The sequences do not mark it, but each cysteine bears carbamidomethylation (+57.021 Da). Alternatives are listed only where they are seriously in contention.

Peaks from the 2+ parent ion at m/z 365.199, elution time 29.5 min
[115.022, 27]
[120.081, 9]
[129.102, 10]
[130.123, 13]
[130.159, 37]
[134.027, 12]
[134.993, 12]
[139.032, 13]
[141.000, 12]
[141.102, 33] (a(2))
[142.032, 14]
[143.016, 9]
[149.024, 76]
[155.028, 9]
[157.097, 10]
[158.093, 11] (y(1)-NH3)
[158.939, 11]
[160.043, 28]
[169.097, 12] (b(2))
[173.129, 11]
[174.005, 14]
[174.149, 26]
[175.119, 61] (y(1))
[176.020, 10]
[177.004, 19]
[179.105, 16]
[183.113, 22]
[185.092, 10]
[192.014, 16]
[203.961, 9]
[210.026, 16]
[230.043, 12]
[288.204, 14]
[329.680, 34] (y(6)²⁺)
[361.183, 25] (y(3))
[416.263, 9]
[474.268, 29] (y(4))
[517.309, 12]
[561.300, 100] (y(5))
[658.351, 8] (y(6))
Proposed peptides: {"APSLADR": "99%"}
Modifications: none | Formula: C30H52N10O11 | Monoisotopic mass: 728.3817 Da | Matched intensity: 38% | Cleavages seen: 5 of 6 | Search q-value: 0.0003 | Observed mass: 728.383 Da

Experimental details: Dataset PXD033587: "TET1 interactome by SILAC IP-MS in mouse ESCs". Species: Mus musculus. Experimental condition: material: embryonic stem cells; silac mix: Tet1 FLAG IP (light) vs empty vector IP (heavy). enzyme=trypsin. Instrument: LTQ Orbitrap Velos; fragmentation: HCD.